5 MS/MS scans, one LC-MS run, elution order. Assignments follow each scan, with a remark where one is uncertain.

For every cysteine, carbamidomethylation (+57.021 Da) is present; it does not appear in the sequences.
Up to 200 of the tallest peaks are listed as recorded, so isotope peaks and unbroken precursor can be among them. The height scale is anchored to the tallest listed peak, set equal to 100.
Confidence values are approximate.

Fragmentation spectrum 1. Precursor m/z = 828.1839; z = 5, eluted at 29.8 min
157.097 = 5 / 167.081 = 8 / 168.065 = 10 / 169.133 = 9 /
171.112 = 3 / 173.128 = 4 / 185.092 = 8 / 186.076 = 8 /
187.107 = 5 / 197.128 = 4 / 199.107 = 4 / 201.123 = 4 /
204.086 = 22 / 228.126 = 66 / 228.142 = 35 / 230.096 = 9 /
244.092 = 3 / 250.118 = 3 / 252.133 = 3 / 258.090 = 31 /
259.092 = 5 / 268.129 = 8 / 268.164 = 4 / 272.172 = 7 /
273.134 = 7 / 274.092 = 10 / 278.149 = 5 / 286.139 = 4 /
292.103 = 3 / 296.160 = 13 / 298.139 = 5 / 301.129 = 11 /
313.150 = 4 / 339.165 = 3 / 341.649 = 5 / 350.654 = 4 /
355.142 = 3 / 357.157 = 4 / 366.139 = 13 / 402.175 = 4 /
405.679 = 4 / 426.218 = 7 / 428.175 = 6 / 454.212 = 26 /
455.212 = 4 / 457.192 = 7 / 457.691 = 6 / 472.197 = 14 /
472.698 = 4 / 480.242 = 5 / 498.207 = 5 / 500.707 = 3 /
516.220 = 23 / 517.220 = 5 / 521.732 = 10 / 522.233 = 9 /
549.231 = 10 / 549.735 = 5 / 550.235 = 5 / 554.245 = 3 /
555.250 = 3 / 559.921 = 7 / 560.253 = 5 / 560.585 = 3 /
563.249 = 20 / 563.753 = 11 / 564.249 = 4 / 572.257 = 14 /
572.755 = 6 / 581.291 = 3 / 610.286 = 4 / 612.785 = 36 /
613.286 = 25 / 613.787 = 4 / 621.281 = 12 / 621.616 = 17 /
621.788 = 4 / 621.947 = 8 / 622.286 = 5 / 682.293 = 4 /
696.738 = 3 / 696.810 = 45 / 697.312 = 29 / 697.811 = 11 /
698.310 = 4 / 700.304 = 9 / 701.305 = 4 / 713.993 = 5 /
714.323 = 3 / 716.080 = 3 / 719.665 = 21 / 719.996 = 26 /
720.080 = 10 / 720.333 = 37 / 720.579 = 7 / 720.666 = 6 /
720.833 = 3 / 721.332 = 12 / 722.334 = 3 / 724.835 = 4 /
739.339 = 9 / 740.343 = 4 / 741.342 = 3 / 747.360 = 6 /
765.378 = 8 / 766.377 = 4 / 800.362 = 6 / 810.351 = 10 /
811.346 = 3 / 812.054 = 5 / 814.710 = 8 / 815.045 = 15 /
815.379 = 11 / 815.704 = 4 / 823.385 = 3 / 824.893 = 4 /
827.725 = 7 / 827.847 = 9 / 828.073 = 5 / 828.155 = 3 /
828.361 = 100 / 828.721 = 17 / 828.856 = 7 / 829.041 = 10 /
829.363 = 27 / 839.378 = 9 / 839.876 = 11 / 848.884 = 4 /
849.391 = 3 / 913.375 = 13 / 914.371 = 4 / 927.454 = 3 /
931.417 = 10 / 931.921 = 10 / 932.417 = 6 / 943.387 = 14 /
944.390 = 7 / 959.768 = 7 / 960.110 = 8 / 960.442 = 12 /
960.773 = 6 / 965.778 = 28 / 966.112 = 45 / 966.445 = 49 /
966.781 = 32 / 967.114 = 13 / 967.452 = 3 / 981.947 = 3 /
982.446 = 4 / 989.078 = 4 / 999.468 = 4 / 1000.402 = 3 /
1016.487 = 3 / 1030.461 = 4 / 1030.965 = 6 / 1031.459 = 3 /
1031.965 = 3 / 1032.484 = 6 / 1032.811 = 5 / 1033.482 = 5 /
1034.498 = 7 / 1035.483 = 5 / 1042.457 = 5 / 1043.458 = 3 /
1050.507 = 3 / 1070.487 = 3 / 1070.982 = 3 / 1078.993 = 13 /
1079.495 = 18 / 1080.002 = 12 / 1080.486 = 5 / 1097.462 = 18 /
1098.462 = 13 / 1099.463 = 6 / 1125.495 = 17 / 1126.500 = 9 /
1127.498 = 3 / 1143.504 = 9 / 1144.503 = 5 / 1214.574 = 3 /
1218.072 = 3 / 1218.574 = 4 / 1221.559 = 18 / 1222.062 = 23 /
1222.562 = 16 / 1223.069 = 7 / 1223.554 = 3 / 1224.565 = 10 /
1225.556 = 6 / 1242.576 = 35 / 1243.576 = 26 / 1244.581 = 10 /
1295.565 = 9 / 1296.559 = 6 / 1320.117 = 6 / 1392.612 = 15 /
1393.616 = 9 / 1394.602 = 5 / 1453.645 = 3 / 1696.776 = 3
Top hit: HYTNPSQDVTVPCPVPSTPPTPSPSTPPTPSPSCCHPR
How sure: firm
Elemental formula: C177H270N50O59S3
Share of listed intensity explained: 68%
Order taken from the database: H1-Y2, P5-S6, Q7-D8, P12-V15, P16-T18, P22-S23, P24-T26, P28-T29, P32-H36, P37-R38
Fragment matches: 157.097 internal-PS-CO; 167.081 internal-PS-H2O; 169.133 internal-VP-CO; 171.112 internal-TP-CO; 173.128 internal-VT-CO; 185.092 internal-PS; 197.128 internal-VP; 199.107 internal-TP; 201.123 internal-VT; 230.096 internal-PC-CO; 244.092 internal-QD; 258.090 internal-PC; 259.092 internal-PC isotope; 268.129 internal-PST-H2O; 272.172 y2; 273.134 a2; 278.149 internal-TPP-H2O; 286.139 internal-PST; 296.160 internal-TPP; 301.129 b2; 313.150 internal-TNP; 341.649 b6-H2O 2+; 350.654 b6 2+; 355.142 internal-PCP; 357.157 internal-VPC; 402.175 b3; 405.679 b7-H2O 2+; 428.175 internal-PSQD; 454.212 internal-VPCP; 455.212 internal-VPCP isotope; 457.192 y7 2+; 457.691 y7 2+ isotope; 472.197 b8 2+; 472.698 b8 2+ isotope; 480.242 internal-PSTPP; 498.207 b4-H2O; 500.707 y8 2+; 516.220 b4; 517.220 b4 isotope; 521.732 b9 2+; 522.233 b9 2+ isotope; 549.231 y9 2+; 549.735 y9 2+ isotope; 550.235 y9 2+ 2nd isotope; 559.921 y15 3+; 560.253 y15 3+ isotope; 560.585 y15 3+ 2nd isotope; 563.249 b10-H2O 2+; 563.753 b10-H2O 2+ isotope; 572.257 b10 2+; 572.755 b10 2+ isotope; 581.291 internal-PSTPPT; 612.785 b11-H2O 2+; 613.286 b11-H2O 2+ isotope; 613.787 b11-H2O 2+ 2nd isotope; 621.281 y17 3+; 621.616 y17 3+ isotope; 621.947 y17 3+ 2nd isotope; 622.286 y17 3+ 3rd isotope; 682.293 b6-H2O; 696.810 y12 2+; 697.312 y12 2+ isotope; 697.811 y12 2+ 2nd isotope; 698.310 y12 2+ 3rd isotope; 700.304 b6; 701.305 b6 isotope; 719.665 y20 3+; 719.996 y20 3+ isotope; 720.333 y20 3+ 2nd isotope; 720.666 y20 3+ 3rd isotope; 810.351 b7-H2O; 814.710 y23 3+; 815.045 y23 3+ isotope; 815.379 y23 3+ 2nd isotope; 839.378 y15 2+; 839.876 b15-NH3 2+; 913.375 y7; 914.371 y7 isotope; 931.417 y17 2+; 931.921 y17 2+ isotope; 932.417 y17 2+ 2nd isotope; 943.387 b8; 944.390 b8 isotope; 965.778 y27 3+; 966.112 y27 3+ isotope; 966.445 y27 3+ 2nd isotope; 966.781 y27 3+ 3rd isotope; 981.947 y18 2+; 982.446 y18 2+ isotope; 1000.402 y8; 1030.461 y19 2+; 1030.965 b19-NH3 2+; 1031.459 b19-NH3 2+ isotope; 1031.965 b19-NH3 2+ 2nd isotope; 1032.484 y29 3+; 1032.811 y29 3+ isotope; 1042.457 b9; 1043.458 b9 isotope; 1070.487 y20-NH3 2+; 1070.982 y20-NH3 2+ isotope; 1078.993 y20 2+; 1079.495 y20 2+ isotope; 1080.002 y20 2+ 2nd isotope; 1097.462 y9; 1098.462 y9 isotope; 1099.463 y9 2nd isotope; 1125.495 b10-H2O; 1126.500 b10-H2O isotope; 1127.498 b10-H2O 2nd isotope; 1143.504 b10; 1144.503 b10 isotope; 1214.574 a11; 1221.559 y23 2+; 1222.062 y23 2+ isotope; 1222.562 y23 2+ 2nd isotope; 1223.069 y23 2+ 3rd isotope; 1224.565 b11-H2O; 1242.576 b11; 1243.576 b11 isotope; 1244.581 b11 2nd isotope; 1295.565 y11; 1296.559 y11 isotope; 1392.612 y12; 1393.616 y12 isotope

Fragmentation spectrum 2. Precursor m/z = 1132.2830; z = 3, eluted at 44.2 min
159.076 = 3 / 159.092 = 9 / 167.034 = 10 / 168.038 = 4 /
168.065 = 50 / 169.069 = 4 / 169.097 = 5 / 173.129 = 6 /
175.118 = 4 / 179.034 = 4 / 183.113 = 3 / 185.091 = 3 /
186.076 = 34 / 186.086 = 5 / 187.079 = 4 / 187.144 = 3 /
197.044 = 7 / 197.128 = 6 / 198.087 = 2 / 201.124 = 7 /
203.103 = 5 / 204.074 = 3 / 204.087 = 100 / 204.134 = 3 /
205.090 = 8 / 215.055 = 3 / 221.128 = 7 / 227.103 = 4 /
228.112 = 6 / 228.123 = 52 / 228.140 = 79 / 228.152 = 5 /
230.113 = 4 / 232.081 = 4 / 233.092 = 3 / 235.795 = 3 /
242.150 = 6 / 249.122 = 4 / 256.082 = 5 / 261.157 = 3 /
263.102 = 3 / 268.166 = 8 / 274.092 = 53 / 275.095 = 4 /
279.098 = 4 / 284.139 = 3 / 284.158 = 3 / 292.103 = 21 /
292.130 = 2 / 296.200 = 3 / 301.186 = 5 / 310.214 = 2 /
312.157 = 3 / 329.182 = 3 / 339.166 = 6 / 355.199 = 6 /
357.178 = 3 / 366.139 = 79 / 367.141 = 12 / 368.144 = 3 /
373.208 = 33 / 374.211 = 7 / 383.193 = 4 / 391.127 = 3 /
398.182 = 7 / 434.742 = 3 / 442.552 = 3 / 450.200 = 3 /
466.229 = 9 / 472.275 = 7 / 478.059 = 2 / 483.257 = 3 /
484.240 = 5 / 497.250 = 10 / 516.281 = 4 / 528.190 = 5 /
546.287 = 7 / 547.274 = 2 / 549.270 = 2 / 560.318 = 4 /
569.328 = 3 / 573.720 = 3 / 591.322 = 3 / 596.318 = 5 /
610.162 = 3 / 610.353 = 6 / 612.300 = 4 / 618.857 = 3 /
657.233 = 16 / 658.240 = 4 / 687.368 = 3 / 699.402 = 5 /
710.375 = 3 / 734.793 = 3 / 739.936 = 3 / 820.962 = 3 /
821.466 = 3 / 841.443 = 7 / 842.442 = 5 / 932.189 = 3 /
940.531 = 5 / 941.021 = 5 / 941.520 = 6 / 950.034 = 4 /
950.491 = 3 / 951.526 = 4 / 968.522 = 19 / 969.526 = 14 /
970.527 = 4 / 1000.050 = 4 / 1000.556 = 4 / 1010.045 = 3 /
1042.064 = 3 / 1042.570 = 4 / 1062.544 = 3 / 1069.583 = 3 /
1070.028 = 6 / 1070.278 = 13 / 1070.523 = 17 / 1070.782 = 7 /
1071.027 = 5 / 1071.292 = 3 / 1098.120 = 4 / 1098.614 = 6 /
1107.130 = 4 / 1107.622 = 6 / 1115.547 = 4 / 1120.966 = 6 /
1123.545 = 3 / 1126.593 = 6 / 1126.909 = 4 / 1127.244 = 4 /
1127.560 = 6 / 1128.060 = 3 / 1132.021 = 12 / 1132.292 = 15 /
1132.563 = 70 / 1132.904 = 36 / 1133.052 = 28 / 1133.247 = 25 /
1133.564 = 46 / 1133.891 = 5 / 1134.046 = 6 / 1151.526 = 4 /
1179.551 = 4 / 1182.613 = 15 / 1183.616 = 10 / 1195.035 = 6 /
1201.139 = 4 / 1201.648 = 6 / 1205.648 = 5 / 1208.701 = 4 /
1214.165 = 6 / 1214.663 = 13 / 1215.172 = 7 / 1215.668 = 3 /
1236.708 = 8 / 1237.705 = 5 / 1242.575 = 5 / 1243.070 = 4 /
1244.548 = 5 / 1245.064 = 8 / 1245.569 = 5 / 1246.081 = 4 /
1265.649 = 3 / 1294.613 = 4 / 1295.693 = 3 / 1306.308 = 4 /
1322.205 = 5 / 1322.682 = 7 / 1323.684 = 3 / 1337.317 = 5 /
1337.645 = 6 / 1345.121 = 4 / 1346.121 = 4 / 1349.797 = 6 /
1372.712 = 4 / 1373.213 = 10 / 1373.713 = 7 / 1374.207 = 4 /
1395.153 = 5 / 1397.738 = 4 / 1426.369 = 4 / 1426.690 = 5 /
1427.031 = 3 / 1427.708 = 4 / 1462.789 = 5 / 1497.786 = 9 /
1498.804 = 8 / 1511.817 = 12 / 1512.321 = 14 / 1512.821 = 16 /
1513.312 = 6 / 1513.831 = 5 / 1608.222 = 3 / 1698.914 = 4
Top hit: ANIGPRLTQVSVLQYGSITTIDVPWNVVPEK
How sure: good
Elemental formula: C154H248N40O46
Share of listed intensity explained: 21%
Order taken from the database: A1-N2, I3-Q9, V10-S11, Q14-Y15, G16-I18, D22-V23, P24-V27, P29-K31
Fragment matches: 159.092 imm(W); 186.086 b2; 339.166 b4-NH3; 355.199 y3-H2O; 373.208 y3; 374.211 y3 isotope; 472.275 y4; 560.318 b11-H2O 2+; 569.328 b11 2+; 610.353 b12-NH3 2+; 618.857 b12 2+; 820.962 b15 2+; 821.466 b15 2+ isotope; 940.531 b18-H2O 2+; 941.021 b18-NH3 2+; 941.520 b18-NH3 2+ isotope; 950.491 y8-H2O; 951.526 b9; 968.522 y8; 969.526 y8 isotope; 970.527 y8 2nd isotope; 1000.050 b19 2+; 1000.556 b19 2+ isotope; 1042.064 b20-NH3 2+; 1042.570 b20-NH3 2+ isotope; 1098.120 b21-H2O 2+; 1098.614 b21-NH3 2+; 1107.130 b21 2+; 1107.622 b21 2+ isotope; 1126.593 prec-NH3 3+; 1182.613 y10; 1183.616 y10 isotope; 1205.648 b23-NH3 2+; 1208.701 a12; 1214.165 b23 2+; 1214.663 b23 2+ isotope; 1215.172 b23 2+ 2nd isotope; 1215.668 b23 2+ 3rd isotope; 1236.708 b12; 1237.705 b12 isotope; 1295.693 y11; 1349.797 b13; 1462.789 y26-H2O 2+; 1497.786 y13; 1511.817 b28 2+; 1512.321 b28 2+ isotope; 1512.821 b28 2+ 2nd isotope; 1513.312 b28 2+ 3rd isotope

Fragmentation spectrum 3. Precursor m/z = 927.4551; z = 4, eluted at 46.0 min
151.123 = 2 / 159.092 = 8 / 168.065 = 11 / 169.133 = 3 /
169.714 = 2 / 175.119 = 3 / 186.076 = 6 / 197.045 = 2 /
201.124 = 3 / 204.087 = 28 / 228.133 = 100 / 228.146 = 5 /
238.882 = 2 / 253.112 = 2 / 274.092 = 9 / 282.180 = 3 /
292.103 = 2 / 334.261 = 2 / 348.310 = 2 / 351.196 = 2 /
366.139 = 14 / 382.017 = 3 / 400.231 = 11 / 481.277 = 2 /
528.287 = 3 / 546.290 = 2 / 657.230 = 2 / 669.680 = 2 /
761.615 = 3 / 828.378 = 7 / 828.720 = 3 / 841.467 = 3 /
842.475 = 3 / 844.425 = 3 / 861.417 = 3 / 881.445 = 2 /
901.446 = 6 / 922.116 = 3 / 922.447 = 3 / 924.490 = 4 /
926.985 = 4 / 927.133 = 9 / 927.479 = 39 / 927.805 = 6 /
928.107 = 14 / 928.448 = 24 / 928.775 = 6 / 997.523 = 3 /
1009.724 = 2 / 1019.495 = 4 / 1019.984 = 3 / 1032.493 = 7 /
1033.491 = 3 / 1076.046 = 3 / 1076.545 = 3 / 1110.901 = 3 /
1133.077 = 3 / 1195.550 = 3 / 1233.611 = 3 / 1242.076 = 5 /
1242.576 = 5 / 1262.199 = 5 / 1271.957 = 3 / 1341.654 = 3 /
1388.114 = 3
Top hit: DNSPVVLACLITGYHPTSVTVTWYMGTQSQPQR
How sure: tentative
Fragment matches: 159.092 imm(W); 175.119 y1; 400.231 y3; 528.287 y4; 844.425 y7; 901.446 y8; 1032.493 y9; 1033.491 y9 isotope; 1195.550 y10

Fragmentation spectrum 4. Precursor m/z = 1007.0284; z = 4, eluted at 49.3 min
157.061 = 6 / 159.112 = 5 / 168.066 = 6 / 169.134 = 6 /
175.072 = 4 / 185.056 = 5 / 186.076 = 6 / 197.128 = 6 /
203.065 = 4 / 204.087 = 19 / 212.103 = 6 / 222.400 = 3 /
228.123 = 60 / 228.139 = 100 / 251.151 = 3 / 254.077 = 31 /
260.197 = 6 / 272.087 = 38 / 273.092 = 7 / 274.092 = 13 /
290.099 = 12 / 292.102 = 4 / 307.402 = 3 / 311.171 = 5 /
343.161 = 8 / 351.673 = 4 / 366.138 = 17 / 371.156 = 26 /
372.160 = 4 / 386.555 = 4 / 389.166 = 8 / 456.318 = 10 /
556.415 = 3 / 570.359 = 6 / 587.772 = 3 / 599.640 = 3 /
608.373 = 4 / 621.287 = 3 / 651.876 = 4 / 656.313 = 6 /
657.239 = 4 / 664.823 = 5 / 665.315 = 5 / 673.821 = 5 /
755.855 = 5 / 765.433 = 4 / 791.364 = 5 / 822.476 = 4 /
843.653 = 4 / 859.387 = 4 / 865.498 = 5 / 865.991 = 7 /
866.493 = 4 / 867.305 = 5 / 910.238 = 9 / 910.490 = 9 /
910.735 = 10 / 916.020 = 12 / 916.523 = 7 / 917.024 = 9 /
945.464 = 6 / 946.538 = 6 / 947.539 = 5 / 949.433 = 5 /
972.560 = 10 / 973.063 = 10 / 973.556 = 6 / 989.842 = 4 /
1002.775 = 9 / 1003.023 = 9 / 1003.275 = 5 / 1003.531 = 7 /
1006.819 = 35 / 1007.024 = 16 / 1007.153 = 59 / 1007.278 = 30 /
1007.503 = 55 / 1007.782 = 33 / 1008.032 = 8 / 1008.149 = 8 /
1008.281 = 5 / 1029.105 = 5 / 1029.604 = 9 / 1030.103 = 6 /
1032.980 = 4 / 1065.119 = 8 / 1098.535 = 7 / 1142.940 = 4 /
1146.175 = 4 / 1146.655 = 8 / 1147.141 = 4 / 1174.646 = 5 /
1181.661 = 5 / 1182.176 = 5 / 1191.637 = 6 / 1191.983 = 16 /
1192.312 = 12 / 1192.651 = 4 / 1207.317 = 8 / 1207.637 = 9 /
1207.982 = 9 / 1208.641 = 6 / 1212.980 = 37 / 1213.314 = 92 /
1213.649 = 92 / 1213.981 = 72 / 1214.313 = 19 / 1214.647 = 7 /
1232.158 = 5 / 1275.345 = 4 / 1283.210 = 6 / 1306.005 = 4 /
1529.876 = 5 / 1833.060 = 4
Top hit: DSSVPNTGTARM(ox)VETTAYALLTSLNLKDINYVNPVIK
How sure: firm
Elemental formula: C176H290N46O59S
Share of listed intensity explained: 45%
Order taken from the database: D1-S2, P5-T9, A10-T16, A17-Y18, S23-L24, N25-L26, D28-I29, N30-V32, P34-V35, I36-K37
Fragment matches: 175.072 a2; 185.056 b2-H2O; 203.065 b2; 260.197 y2; 272.087 b3-H2O; 273.092 b3-H2O isotope; 290.099 b3; 311.171 internal-VPN; 343.161 internal-DIN; 371.156 b4-H2O; 372.160 b4-H2O isotope; 389.166 b4; 456.318 y4; 570.359 y5; 651.876 y11 2+; 765.433 y13 2+; 859.387 b9; 865.498 y15 2+; 916.020 y16 2+; 916.523 y16 2+ isotope; 917.024 y16 2+ 2nd isotope; 946.538 y8; 947.539 y8 isotope; 949.433 b18 2+; 972.560 y17 2+; 973.063 y17 2+ isotope; 973.556 y17 2+ 2nd isotope; 1002.775 prec-NH3 4+; 1003.023 prec-NH3 4+ isotope; 1003.275 prec-NH3 4+ 2nd isotope; 1003.531 prec-NH3 4+ 3rd isotope; 1007.024 prec 4+; 1007.278 prec 4+ isotope; 1029.105 y18 2+; 1029.604 y18 2+ isotope; 1030.103 y18 2+ 2nd isotope; 1032.980 b20-NH3 2+; 1174.646 y10; 1181.661 y21 2+; 1212.980 y33 3+; 1213.314 y33 3+ isotope; 1213.649 y33 3+ 2nd isotope; 1213.981 y33 3+ 3rd isotope; 1529.876 y13

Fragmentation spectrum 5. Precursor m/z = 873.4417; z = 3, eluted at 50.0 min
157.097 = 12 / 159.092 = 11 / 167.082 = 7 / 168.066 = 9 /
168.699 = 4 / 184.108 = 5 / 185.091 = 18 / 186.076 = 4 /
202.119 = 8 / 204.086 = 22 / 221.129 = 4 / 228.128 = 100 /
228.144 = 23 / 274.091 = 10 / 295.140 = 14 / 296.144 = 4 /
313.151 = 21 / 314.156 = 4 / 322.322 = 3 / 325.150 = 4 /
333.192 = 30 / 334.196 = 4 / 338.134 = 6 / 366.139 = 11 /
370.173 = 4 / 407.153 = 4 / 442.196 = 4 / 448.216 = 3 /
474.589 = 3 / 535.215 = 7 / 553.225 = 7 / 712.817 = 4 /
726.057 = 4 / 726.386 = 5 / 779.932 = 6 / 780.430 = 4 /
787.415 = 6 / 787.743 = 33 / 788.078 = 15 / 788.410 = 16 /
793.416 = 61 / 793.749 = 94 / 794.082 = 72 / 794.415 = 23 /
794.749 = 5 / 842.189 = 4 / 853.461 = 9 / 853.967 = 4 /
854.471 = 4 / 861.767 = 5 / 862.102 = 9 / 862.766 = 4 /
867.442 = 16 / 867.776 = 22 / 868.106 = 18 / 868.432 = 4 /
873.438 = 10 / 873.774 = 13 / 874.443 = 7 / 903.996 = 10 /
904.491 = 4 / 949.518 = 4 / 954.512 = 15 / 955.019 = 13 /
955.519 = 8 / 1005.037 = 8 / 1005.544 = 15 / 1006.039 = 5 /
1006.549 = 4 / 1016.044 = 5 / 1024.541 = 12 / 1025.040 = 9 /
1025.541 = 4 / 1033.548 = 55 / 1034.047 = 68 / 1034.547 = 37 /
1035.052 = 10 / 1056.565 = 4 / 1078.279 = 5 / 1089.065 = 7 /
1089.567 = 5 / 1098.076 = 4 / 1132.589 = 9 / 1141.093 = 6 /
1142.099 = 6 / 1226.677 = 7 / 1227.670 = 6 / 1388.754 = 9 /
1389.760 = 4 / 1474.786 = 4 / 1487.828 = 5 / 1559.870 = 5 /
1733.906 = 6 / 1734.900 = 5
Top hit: (pyro)-QEPSQGTTTFAVTSILRVAAEDWK
How sure: good
Elemental formula: C116H180N30O39
Share of listed intensity explained: 65%
Order taken from the database: Q1-E2, S4-Q5, T13-E21, W23-K24
Fragment matches: 159.092 imm(W); 295.140 internal-PSQ-H2O; 296.144 internal-PSQ-H2O isotope; 313.151 internal-PSQ; 314.156 internal-PSQ isotope; 333.192 y2; 334.196 y2 isotope; 338.134 b3; 370.173 internal-PSQG; 407.153 b4-H2O; 442.196 internal-EPSQ; 448.216 y3; 535.215 b5-H2O; 553.225 b5; 779.932 y14 2+; 780.430 y14 2+ isotope; 793.416 y22 3+; 793.749 y22 3+ isotope; 794.082 y22 3+ 2nd isotope; 794.415 y22 3+ 3rd isotope; 853.461 y15 2+; 853.967 y15 2+ isotope; 854.471 y15 2+ 2nd isotope; 867.442 prec-H2O 3+; 867.776 prec-H2O 3+ isotope; 868.106 prec-H2O 3+ 2nd isotope; 873.438 prec 3+; 873.774 prec 3+ isotope; 903.996 y16 2+; 904.491 y16 2+ isotope; 954.512 y17 2+; 955.019 y17 2+ isotope; 955.519 y17 2+ 2nd isotope; 1005.037 y18 2+; 1005.544 y18 2+ isotope; 1006.039 y18 2+ 2nd isotope; 1006.549 y18 2+ 3rd isotope; 1024.541 y19-H2O 2+; 1025.040 y19-H2O 2+ isotope; 1025.541 y19-H2O 2+ 2nd isotope; 1033.548 y19 2+; 1034.047 y19 2+ isotope; 1034.547 y19 2+ 2nd isotope; 1035.052 y19 2+ 3rd isotope; 1089.065 y20-NH3 2+; 1089.567 y20-NH3 2+ isotope; 1132.589 y21-NH3 2+; 1141.093 y21 2+; 1388.754 y12; 1389.760 y12 isotope; 1487.828 y13

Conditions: The digesting enzyme was trypsin. Ion dissociation was performed by HCD.